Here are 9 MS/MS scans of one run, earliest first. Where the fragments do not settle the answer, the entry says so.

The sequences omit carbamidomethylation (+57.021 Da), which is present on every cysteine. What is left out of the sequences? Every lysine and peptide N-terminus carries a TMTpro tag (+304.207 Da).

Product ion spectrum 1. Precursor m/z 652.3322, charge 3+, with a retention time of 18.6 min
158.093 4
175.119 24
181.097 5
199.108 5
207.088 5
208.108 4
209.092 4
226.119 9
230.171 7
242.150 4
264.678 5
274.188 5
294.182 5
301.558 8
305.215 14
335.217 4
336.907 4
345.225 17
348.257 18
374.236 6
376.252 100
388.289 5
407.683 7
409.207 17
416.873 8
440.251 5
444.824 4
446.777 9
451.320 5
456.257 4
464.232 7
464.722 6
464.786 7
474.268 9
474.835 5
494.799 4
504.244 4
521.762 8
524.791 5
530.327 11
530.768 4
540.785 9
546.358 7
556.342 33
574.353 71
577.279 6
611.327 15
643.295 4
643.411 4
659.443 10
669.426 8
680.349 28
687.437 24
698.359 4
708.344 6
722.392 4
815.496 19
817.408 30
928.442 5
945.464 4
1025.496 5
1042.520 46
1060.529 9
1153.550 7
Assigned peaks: y1 = 175.12 | y2 = 274.19 | y3 = 345.23 | y4 = 474.27 | y5 = 611.33 | b1 = 376.25 | b3 = 574.35 | b4 = 687.44 | b5 = 815.50 | y1-NH3 = 158.09 | y4-H2O = 456.26 | y6-H3PO4 = 680.35 | y7-H3PO4 = 817.41 | y7-H3PO4^2 = 409.21 | y8-H3PO4 = 945.46 | y9-H3PO4 = 1042.52 | y9-H3PO4^2 = 521.76 | b3-H2O = 556.34 | b4-H2O = 669.43 | a1 = 348.26 | a3 = 546.36 | a4 = 659.44 | PT-H2O internal = 181.10 | PT internal = 199.11 | QP internal = 226.12 | IQ internal = 242.15 | PTIQ internal = 440.25 | intact tag = 305.22
Matches:
- APTIQPQHS(ph)HEAVR (0.99)
Share of listed intensity explained: 73%
Source protein: Protein FAM131B (Fam131b, Q3TY60)
Organism: Mus musculus

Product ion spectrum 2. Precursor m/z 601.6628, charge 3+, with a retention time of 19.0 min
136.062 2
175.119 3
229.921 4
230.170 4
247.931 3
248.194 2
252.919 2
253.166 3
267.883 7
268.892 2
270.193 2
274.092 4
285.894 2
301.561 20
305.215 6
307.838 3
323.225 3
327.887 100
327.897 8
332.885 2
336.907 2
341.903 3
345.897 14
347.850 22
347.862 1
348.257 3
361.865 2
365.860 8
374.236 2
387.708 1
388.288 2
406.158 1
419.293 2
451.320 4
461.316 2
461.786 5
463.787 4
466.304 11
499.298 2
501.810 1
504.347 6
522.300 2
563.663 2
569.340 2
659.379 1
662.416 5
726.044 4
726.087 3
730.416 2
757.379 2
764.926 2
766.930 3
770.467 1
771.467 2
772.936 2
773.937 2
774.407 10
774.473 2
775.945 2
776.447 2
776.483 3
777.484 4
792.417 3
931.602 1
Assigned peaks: y1 = 451.32 | y3 = 662.42 | y5 = 931.60 | y5^2 = 466.30 | b1 = 461.32 | b3-H3PO4 = 659.38 | b4-H3PO4 = 774.41 | b4-H3PO4^2 = 387.71 | b6-H3PO4^2 = 522.30 | intact tag = 305.22
Matches:
- RES(ph)DIRPNK (0.90)
Share of listed intensity explained: 13%
Source protein: [F-actin]-monooxygenase MICAL2 (Mical2, Q8BML1)
Organism: Mus musculus

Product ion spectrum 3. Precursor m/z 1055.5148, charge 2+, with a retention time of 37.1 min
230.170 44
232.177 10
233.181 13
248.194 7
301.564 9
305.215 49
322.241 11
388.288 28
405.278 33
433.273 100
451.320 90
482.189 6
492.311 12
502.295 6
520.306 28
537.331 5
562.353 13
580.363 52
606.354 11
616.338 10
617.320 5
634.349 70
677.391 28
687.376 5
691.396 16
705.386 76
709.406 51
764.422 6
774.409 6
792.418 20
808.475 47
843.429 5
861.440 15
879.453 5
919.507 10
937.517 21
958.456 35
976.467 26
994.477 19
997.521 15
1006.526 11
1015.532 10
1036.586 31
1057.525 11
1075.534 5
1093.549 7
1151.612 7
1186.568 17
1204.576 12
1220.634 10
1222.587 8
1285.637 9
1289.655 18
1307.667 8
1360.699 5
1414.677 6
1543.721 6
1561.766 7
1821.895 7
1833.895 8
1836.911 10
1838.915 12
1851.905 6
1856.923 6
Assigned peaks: y1 = 451.32 | y2 = 580.36 | y3 = 709.41 | y4 = 808.48 | y5 = 937.52 | y6 = 1036.59 | y7 = 1151.61 | b1 = 433.27 | b2 = 520.31 | b3 = 634.35 | b4 = 705.39 | b5 = 792.42 | y2-H2O = 562.35 | y3-H2O = 691.40 | y5-H2O = 919.51 | y8-H3PO4 = 1220.63 | y9-H3PO4 = 1307.67 | b2-H2O = 502.30 | b3-H2O = 616.34 | b3-NH3 = 617.32 | b4-H2O = 687.38 | b5-H2O = 774.41 | b6-H3PO4 = 861.44 | b7-H3PO4 = 976.47 | b8-H3PO4 = 1075.53 | b9-H3PO4 = 1204.58 | a1 = 405.28 | a2 = 492.31 | a3 = 606.35 | a4 = 677.39 | a5 = 764.42 | precursor-H3PO4^2 = 1006.53 | intact tag = 305.22
Matches:
- QSNASS(ph)DVEVEEK (0.98)
Share of listed intensity explained: 71%
Source protein: PC4 and SFRS1-interacting protein (Psip1, Q99JF8)
Organism: Mus musculus

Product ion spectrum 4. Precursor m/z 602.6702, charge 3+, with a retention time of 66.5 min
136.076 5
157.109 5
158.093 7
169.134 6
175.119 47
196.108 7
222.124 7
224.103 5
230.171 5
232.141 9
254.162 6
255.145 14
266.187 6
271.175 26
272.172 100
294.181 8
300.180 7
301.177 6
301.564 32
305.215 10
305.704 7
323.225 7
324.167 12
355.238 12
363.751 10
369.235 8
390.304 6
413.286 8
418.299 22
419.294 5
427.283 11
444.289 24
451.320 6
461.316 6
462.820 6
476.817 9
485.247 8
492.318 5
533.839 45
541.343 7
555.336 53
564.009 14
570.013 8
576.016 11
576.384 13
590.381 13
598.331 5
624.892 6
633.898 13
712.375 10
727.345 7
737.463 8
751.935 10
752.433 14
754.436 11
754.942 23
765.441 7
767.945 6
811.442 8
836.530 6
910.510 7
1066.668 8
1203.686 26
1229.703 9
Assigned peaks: y1 = 175.12 | y2 = 272.17 | b1 = 461.32 | b5^2 = 427.28 | b6^2 = 476.82 | b7 = 1066.67 | b7^2 = 533.84 | b8^2 = 590.38 | b9^2 = 633.90 | y1-H2O = 157.11 | y1-NH3 = 158.09 | y2-H2O = 254.16 | y2-NH3 = 255.15 | b2-NH3 = 541.34 | b2-NH3^2 = 271.18 | b4-NH3 = 737.46 | b4-NH3^2 = 369.24 | b5-NH3 = 836.53 | b9-H2O^2 = 624.89 | precursor-H3PO4^3 = 570.01 | PPV internal = 294.18 | PPVVV internal = 492.32 | intact tag = 305.22
Matches:
- RPPVVVNLSTS(ph)PR (0.85)
- RPPVVVNLS(ph)TSPR (0.10)
Share of listed intensity explained: 45%
Source protein: Apical junction component 1 homolog (Ajm1, A2AJA9)
Organism: Mus musculus

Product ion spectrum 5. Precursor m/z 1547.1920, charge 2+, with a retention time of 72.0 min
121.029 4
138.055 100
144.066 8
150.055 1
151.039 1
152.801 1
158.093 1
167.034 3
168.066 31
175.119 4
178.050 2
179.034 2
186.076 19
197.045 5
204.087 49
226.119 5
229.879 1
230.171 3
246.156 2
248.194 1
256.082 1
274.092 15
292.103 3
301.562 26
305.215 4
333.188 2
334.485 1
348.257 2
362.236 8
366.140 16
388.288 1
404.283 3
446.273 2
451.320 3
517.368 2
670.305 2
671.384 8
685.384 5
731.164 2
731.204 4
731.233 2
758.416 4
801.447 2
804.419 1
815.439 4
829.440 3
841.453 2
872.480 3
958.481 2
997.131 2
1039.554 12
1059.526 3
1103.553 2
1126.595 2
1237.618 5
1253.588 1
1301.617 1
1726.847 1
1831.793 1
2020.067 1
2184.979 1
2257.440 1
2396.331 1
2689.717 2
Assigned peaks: y1 = 175.12 | y2 = 246.16 | y3 = 333.19 | y4 = 446.27 | y6 = 671.38 | y7 = 758.42 | y10 = 1103.55 | b1 = 362.24 | b4 = 685.38 | b6 = 829.44 | b7 = 958.48 | b8 = 1059.53 | y1-NH3 = 158.09 | y8-CH4SO = 841.45 | y10-CH4SO = 1039.55 | y12-H3PO4 = 1301.62 | a6 = 801.45 | intact tag = 305.22
Matches:
- GPPEGSETM(ox)PYIDES(ph)PTM(ox)SPQLSAR (0.80)
- GPPEGSETM(ox)PY(ph)IDESPTM(ox)SPQLSAR (0.10)
Source protein: Active breakpoint cluster region-related protein (Abr, Q5SSL4)
Organism: Mus musculus

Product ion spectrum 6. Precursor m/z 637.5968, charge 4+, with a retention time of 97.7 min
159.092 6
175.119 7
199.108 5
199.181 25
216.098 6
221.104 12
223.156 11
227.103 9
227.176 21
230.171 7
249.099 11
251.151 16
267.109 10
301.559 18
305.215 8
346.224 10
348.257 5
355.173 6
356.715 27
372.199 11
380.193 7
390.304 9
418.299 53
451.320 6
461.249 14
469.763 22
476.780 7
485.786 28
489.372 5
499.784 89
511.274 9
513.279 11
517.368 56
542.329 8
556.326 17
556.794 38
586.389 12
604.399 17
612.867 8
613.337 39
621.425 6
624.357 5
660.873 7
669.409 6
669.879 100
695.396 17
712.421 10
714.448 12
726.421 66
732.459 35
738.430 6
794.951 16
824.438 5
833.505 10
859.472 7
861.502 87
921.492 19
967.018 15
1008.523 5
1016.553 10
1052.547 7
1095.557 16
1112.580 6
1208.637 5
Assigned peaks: y1 = 175.12 | b1 = 418.30 | b2 = 517.37 | b3 = 604.40 | b4 = 732.46 | b5 = 861.50 | b6^2 = 499.78 | b7^2 = 556.33 | b8^2 = 612.87 | b9^2 = 669.41 | y3-H3PO4 = 372.20 | y6-H3PO4 = 712.42 | y6-H3PO4^2 = 356.72 | y8-H3PO4^2 = 469.76 | y9-H3PO4^2 = 513.28 | y10-H3PO4 = 1112.58 | y10-H3PO4^2 = 556.79 | y11-H3PO4^2 = 613.34 | y12-H3PO4^2 = 669.88 | y13-H3PO4^2 = 726.42 | y14-H3PO4^2 = 794.95 | y15-H3PO4^2 = 859.47 | y17-H3PO4^2 = 967.02 | y18-H3PO4^2 = 1016.55 | b3-H2O = 586.39 | b4-H2O = 714.45 | a1 = 390.30 | a2 = 489.37 | a5 = 833.51 | PE-CO internal = 199.11 | LL-CO internal = 199.18 | SQ internal = 216.10 | HL-CO internal = 223.16 | PE internal = 227.10 | LL internal = 227.18 | EH-H2O internal = 249.10 | HL internal = 251.15 | EH internal = 267.11 | EHL internal = 380.19 | intact tag = 305.22
Matches:
- LVSQEHLLLSSPEALRQS(ph)R (0.99)
Share of listed intensity explained: 80%
Source protein: Protein shisa-7 (Shisa7, Q8C3Q5)
Organism: Mus musculus

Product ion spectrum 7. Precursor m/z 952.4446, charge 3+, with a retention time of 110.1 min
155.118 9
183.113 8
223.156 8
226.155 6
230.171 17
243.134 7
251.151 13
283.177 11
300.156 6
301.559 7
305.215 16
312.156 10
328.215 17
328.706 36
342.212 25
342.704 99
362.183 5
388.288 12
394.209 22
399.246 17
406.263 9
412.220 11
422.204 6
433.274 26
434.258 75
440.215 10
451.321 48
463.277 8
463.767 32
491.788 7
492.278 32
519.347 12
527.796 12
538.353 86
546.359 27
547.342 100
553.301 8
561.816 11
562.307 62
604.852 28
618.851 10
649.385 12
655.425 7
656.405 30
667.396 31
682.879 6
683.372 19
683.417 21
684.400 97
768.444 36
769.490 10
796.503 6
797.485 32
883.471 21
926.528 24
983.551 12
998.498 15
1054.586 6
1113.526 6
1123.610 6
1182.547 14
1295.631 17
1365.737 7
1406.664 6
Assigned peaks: y1 = 451.32 | y2 = 538.35 | y3 = 667.40 | y4 = 768.44 | y5 = 883.47 | y6 = 998.50 | y7 = 1113.53 | b1 = 433.27 | b2 = 546.36 | b3 = 683.42 | b3^2 = 342.21 | b4 = 796.50 | b5^2 = 463.28 | b6^2 = 491.79 | y3-H2O = 649.39 | y8-H3PO4 = 1182.55 | y9-H3PO4 = 1295.63 | b8-H3PO4^2 = 561.82 | b10-H3PO4^2 = 682.88 | a3 = 655.43 | IEG internal = 300.16 | intact tag = 305.22
Matches:
- QLHIEGAS(ph)LELS(ph)DDDTESK (0.99)
Share of listed intensity explained: 32%
Source protein: Myosin-10 (Myh10, Q61879)
Organism: Mus musculus

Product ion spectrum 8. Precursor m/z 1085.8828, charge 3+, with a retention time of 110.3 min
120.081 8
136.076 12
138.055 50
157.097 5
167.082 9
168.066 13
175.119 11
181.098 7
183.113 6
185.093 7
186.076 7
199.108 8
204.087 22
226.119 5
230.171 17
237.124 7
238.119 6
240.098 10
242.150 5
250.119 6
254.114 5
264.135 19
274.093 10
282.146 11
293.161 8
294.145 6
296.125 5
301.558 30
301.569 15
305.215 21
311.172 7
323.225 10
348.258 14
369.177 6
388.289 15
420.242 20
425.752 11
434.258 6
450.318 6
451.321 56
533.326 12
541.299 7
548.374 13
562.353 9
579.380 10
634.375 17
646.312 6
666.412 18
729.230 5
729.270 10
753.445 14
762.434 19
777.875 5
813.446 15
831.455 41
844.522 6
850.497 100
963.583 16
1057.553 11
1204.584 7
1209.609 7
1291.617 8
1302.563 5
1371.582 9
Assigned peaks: y1 = 451.32 | y2 = 579.38 | y3 = 666.41 | y4 = 753.45 | y5 = 850.50 | y5^2 = 425.75 | y6 = 963.58 | b1 = 420.24 | b2 = 533.33 | b3 = 634.38 | b4 = 762.43 | b8 = 1302.56 | y2-NH3 = 562.35 | b5-H3PO4 = 831.46 | b7-H3PO4 = 1057.55 | b8-H3PO4 = 1204.58 | b9-H3PO4 = 1291.62 | b9-H2O = 1371.58 | SP-CO internal = 157.10 | SP-H2O internal = 167.08 | PT-H2O internal = 181.10 | SP internal = 185.09 | PT internal = 199.11 | IQ internal = 242.15 | PTTIQ internal = 541.30 | imm(Y) = 136.08 | intact tag = 305.22
Matches:
- DLTQS(ph)PEM(ox)SPTTIQVTYLPSSQK (0.99)
Share of listed intensity explained: 53%

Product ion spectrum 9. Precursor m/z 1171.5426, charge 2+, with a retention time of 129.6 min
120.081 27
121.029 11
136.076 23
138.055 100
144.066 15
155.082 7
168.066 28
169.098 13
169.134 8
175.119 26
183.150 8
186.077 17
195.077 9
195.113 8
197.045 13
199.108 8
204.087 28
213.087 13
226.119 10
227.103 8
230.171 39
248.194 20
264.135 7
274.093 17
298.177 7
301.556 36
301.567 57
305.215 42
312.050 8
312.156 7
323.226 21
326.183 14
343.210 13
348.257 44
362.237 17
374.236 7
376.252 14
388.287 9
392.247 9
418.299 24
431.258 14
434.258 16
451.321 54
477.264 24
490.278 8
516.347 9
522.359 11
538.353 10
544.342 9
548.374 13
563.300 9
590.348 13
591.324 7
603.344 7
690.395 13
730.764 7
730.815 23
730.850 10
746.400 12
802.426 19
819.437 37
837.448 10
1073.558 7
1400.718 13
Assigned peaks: y1 = 175.12 | y3 = 343.21 | y4 = 490.28 | y5 = 591.32 | y6 = 690.40 | y7 = 819.44 | b1 = 362.24 | y3-NH3 = 326.18 | y13-H3PO4 = 1400.72 | b2-H3PO4 = 431.26 | b3-H3PO4 = 544.34 | b5-H3PO4 = 746.40 | imm(F) = 120.08 | intact tag = 305.22
Matches:
- GS(ph)ISDGS(ph)NILDEVTFPAR (0.90)
- GSIS(ph)DGS(ph)NILDEVTFPAR (0.05)
Share of listed intensity explained: 22%
Source protein: Membrane protein MLC1 (Mlc1, Q8VHK5)
Organism: Mus musculus

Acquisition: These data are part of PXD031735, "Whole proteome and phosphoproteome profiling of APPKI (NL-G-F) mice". The analysed material came from Mus musculus. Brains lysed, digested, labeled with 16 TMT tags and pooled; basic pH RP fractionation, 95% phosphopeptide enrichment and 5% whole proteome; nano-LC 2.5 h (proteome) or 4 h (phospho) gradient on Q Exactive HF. Experimental condition: material: brain. The enzyme used for digestion was trypsin. Instrument used: Q Exactive HF. Fragmentation used: HCD.